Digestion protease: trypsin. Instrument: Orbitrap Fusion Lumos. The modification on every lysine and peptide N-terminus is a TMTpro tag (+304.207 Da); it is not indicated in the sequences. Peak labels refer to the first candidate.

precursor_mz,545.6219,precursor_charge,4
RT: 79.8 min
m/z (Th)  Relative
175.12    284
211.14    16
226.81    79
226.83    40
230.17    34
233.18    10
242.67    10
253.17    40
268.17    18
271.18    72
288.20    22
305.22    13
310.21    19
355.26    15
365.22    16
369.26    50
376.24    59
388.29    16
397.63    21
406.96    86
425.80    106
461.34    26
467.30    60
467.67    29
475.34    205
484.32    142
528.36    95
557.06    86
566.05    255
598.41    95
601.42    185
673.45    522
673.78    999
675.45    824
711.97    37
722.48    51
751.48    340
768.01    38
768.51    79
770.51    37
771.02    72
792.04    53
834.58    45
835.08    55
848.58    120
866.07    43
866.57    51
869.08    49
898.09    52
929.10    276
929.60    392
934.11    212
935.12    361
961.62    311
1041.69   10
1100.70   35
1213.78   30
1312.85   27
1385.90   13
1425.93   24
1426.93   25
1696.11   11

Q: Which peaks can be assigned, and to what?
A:
175.12  y(1)
288.20  y(2)
484.32  y(4)
242.67  y(4)^2
751.48  y(7)
376.24  y(7)^2
961.62  y(9)
369.26  b(1)^2
425.80  b(2)^2
475.34  b(3)^2
406.96  b(5)^3
792.04  b(9)^2
528.36  b(9)^3
848.58  b(10)^2
566.05  b(10)^3
598.41  b(11)^3
271.18  y(2)-17
467.30  y(4)-17
1100.70  y(10)-17
1213.78  y(11)-17
1312.85  y(12)-17
1425.93  y(13)-17
601.42  b(5)-17^2
268.17  LPG internal
310.21  LPV internal
365.22  PLPG internal
305.22  whole tag
1426.93  y(13)-17 M+1

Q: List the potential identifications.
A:
1) KIVIRPLPGLPVIR, probability 0.99

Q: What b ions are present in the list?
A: b1, b2, b3, b5, b9, b10 and b11.

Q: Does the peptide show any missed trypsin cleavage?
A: The number of missed sites is 1: after K1.

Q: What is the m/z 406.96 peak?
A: m/z 406.96, ion b(5)^3, the first 5 residues (KIVIR), charge 3+.

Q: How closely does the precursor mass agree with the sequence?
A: The theoretical m/z is 545.6220, which gives an error of -0.2 ppm.